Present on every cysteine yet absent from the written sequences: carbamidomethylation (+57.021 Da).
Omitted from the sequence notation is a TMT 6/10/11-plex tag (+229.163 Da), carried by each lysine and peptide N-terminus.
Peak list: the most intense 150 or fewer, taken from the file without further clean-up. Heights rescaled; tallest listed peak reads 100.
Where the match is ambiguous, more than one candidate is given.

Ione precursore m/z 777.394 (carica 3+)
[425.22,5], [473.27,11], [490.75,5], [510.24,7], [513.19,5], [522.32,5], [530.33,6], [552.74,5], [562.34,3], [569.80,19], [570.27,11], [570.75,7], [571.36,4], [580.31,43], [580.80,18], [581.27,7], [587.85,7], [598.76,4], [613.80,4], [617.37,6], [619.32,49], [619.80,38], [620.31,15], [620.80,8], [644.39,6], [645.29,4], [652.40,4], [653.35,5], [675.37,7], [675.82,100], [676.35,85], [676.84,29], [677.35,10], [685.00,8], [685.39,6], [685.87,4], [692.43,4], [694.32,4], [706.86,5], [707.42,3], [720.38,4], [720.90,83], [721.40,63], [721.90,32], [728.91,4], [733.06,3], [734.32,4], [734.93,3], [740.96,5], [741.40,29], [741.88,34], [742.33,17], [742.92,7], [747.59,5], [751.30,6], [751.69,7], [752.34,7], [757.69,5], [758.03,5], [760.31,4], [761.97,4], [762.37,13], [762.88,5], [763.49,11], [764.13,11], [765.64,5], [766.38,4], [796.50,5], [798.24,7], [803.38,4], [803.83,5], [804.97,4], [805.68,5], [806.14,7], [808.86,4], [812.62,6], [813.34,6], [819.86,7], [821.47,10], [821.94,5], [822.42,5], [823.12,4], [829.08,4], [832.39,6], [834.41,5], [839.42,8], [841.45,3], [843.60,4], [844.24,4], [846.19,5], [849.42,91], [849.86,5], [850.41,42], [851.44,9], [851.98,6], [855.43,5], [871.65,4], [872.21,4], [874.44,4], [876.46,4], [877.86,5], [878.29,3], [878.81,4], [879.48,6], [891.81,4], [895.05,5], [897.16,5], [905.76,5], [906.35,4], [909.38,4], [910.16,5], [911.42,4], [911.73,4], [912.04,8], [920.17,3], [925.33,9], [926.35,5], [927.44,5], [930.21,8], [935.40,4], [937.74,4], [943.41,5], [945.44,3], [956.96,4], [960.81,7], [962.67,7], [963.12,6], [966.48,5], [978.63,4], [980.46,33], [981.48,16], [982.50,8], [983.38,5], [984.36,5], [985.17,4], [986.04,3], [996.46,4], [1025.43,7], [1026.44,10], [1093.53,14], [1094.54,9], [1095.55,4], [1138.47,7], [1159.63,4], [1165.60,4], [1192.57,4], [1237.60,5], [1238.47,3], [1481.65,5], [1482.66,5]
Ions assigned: y(4) (510.24), b(3) (562.34), b(8)(2+) (569.80), b(9)(2+) (619.32), b(10)(2+) (675.82), b(11)(2+) (741.40), y(6) (752.34), y(7) (849.42), y(8) (980.46), y(8) isotope (981.48), b(7) (1025.43), y(9) (1093.53), y(9) isotope (1094.54), b(8) (1138.47), y(10) (1192.57), b(9) (1237.60), b(9) isotope (1238.47), b(11) (1481.65), b(11) isotope (1482.66)
Hits:
1. ATCFNSDIVLMPELSTFR (fairly high)
Modifications: only the fixed ones; Molecular formula: C100[13C]4H165N24[15N]O31S2; Calculated mass: 2329.1649 Da; Explained intensity: 27%; Precursor neutral mass: 2329.160 Da

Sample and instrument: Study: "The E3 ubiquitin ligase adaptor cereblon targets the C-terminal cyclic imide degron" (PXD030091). The study covers Homo sapiens and Bos taurus. Conditions of this sample: material: eye lens; extract: tryptic peptides, high-pH reversed-phase fraction; fraction: 4. The digest was prepared with trypsin. The instrument in this experiment was Orbitrap Fusion Lumos; ions were fragmented by CID. Expect fragment mass errors of up to 0.5 m/z.